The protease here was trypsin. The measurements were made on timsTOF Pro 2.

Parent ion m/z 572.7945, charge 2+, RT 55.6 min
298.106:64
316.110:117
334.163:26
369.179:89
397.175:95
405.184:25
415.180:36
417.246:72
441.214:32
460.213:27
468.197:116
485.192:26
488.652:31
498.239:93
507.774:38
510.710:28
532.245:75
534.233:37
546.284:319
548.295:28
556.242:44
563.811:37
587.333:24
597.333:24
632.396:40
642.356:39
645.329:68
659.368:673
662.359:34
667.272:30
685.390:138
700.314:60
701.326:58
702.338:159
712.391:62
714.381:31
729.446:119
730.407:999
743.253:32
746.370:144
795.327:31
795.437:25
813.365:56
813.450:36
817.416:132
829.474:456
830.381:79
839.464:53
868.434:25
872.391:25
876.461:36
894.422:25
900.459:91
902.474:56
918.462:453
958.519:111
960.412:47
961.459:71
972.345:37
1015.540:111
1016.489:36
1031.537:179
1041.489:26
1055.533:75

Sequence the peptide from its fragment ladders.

The uncharged mass of the precursor at m/z 572.7945 (2+) is 1143.574 Da.

y ions read from the C-terminal end; the starting point is water plus a proton (19.018):
y(n) 417.246: +398.228 = a gap of unknown composition
y(n) 546.284: +129.038 = E
y(n) 659.368: +113.084 = L/I
y(n) 730.407: +71.039 = A
y(n) 829.474: +99.067 = V
y(n) 958.519: +129.045 = E
y(n) 1015.540: +57.021 = G
Delta (MH+ - last y): 129.04 = E

b-ion ladder, read starting at the N-terminus, from a single proton (1.007):
b(n) 316.110: +315.103 = possibly E + W (order not shown)
b(n) 415.180: +99.070 = V

What the steps support is EGEVALE<398.228>; they leave the rest open. Mass does not tell L from I, so L stands for either.

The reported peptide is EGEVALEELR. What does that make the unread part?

398.228 Da is ELR, whose residues add up to 398.228.
Whole peptide: calculated 1143.577 Da, measured 1143.574.

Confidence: confident
Assigned peaks: b3-H2O (298.106); b3 (316.110); b4-H2O (397.175); b4 (415.180); y3 (417.246); y4 (546.284); y5 (659.368); y6-H2O (712.391); y6 (730.407); y7 (829.474); y8 (958.519); y9 (1015.540)
Probable co-eluting peptide: ILTATIENNR, charge 2, m/z 572.82; its peaks: y4 (532.245); y5 (645.329); y7 (817.416); y8 (918.462); y9 (1031.537)